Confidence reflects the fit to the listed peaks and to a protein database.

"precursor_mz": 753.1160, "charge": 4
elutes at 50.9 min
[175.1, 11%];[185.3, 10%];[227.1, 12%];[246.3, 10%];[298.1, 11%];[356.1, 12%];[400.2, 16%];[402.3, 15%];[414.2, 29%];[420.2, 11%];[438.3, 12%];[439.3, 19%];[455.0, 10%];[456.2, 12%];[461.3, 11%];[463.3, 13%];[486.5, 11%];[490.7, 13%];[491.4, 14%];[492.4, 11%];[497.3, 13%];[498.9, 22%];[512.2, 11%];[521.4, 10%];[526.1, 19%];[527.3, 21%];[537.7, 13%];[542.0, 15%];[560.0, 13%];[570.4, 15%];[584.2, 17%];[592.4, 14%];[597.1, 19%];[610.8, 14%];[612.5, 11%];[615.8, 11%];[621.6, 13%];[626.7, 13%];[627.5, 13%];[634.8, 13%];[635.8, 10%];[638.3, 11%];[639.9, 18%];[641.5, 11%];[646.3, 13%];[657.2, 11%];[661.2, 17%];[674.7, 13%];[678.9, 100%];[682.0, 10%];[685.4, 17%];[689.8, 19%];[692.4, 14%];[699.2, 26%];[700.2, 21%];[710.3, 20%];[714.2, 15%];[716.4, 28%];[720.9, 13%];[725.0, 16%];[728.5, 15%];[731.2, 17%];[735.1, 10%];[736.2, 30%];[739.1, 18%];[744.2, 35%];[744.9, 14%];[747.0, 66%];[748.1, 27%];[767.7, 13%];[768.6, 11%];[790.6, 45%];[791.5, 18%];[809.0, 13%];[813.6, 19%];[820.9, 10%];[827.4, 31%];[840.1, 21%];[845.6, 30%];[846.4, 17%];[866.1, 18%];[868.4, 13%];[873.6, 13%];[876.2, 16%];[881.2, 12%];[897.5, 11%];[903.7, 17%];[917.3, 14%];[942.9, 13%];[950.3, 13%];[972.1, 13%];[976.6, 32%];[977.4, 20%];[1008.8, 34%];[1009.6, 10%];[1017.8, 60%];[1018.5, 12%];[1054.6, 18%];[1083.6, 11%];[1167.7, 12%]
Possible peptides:
  AADKASAETMPGSNVSPEVLGAVQN[Deamidated]QHSGR - fair, 75%
  AADKASAETMPGSNVSPEVLGAVQNQ[Deamidated]HSGR - speculative, 20%
Interpreted peaks (best match):
y1	175.1
b5-H2O or y4-NH3	439.3
y4	456.2
y5	584.2
y20+++	678.9
y6	699.2
b8	744.2
y14++	747.0
y15++	790.6
y7	827.4
y16++	840.1
b9	845.6
b9 isotope	846.4
b10	976.6
y20++	1017.8
y10	1054.6
y11	1167.7

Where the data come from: Biological source: Methylorubrum extorquens PA1. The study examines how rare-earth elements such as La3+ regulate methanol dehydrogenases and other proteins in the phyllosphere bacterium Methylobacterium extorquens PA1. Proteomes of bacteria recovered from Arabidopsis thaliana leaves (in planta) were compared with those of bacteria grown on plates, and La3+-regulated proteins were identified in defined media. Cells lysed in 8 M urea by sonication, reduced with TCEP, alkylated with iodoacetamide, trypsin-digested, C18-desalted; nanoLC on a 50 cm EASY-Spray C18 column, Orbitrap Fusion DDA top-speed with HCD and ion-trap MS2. Protein cleavage by trypsin. Data were collected with HCD fragmentation on Orbitrap Fusion. MS2 resolution: low (0.5 m/z tolerance).